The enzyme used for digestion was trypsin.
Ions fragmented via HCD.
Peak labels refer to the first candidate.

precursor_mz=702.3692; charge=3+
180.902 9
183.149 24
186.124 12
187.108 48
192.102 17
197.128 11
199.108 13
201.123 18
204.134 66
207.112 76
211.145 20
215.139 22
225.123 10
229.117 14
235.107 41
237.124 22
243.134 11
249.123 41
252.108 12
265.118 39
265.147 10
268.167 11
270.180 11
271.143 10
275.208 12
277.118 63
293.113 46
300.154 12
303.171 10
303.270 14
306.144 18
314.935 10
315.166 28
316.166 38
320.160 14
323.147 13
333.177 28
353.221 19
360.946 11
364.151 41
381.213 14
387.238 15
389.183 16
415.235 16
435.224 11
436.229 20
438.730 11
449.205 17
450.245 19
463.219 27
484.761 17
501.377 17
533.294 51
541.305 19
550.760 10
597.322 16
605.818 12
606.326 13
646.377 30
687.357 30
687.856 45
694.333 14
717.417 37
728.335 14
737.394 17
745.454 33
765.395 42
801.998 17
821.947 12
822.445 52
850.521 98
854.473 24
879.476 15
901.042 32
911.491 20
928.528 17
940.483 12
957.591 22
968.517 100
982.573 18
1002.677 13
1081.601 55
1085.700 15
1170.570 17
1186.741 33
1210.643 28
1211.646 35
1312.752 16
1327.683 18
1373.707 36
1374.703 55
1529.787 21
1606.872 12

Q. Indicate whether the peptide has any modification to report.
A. None to report.

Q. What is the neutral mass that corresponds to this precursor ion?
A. (m/z − 1.00728) × 3 = 2104.086 Da.

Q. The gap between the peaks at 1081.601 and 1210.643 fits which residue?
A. Spacing 129.042 -> glutamate (E), residue mass 129.043.

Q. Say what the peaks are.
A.
* 204.134 = y2
* 333.177 = y3
* 533.294 = y5
* 646.377 = y6
* 717.417 = y7
* 854.473 = y8
* 911.491 = y9
* 968.517 = y10
* 484.761 = y10 2+
* 1081.601 = y11
* 541.305 = y11 2+
* 1210.643 = y12
* 1373.707 = y13
* 687.357 = y13 2+
* 1529.787 = y15
* 765.395 = y15 2+
* 821.947 = y16 2+
* 187.108 = b2
* 463.219 = b4
* 186.124 = y2-H2O
* 315.166 = y3-H2O
* 316.166 = b3-H2O
* 435.224 = a4
* 252.108 = int. GGH
* 270.180 = int. LGV
* 300.154 = int. ELG
* 320.160 = int. GVY
* 323.147 = int. GGHA
* 364.151 = int. SFE
* 449.205 = int. GVYE
* 687.856 = y13 2+ 13C
* 1211.646 = y12 13C
* 1374.703 = y13 13C

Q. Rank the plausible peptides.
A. {"VSFELGVYELGGHAISLEGK": 0.99}
Probably mixed in: AAYTPLGFVTKEDIVLLKK, charge 3, m/z 702.74; its peaks: y2 275.208, b3 306.144, y4 501.377, y9 1085.700, y10 1186.741